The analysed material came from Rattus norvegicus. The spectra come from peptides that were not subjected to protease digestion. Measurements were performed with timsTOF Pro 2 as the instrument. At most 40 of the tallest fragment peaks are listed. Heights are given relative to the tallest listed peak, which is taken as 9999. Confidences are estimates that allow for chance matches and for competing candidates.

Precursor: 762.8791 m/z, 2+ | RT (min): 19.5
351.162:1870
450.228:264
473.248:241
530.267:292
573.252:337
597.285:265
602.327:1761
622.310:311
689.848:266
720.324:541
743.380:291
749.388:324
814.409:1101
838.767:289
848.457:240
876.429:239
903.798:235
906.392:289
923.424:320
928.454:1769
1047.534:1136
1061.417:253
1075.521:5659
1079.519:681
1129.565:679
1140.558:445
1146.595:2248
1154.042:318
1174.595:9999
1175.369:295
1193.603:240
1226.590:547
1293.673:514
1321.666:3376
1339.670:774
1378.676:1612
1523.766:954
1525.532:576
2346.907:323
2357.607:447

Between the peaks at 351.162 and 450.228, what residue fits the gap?
The interval measures 99.066 and matches valine (V), residue mass 99.068.

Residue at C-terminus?
Residue: glutamine (Q).

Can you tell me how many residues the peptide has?
Peptide length = 13 residues.

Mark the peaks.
[(351.16, "y3 +FGQ"), (450.23, "y4 +V"), (597.29, "y5 +F"), (923.42, "y8 +PDN"), (1079.52, "y9 +R"), (1226.59, "y10 +F"), (1339.67, "y11 +I"), (602.33, "b5"), (814.41, "b7 +PD"), (928.45, "b8 +N"), (1075.52, "b9 +F"), (1174.60, "b10 +V"), (1321.67, "b11 +F"), (1378.68, "b12 +G"), (689.85, "b12++"), (906.39, "y8-NH3"), (1047.53, "a9"), (1146.60, "a10"), (1293.67, "a11"), (720.32, "int PDNFVF")]

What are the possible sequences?
GQIFRPDNFVFGQ, probability 0.99

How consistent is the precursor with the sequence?
Theoretical m/z = 762.8833, thus error = -5.5 ppm.

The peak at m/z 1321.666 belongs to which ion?
The peak at m/z 1321.666 comes from b11, that is, the first 11 residues (GQIFRPDNFVF), charge 1+.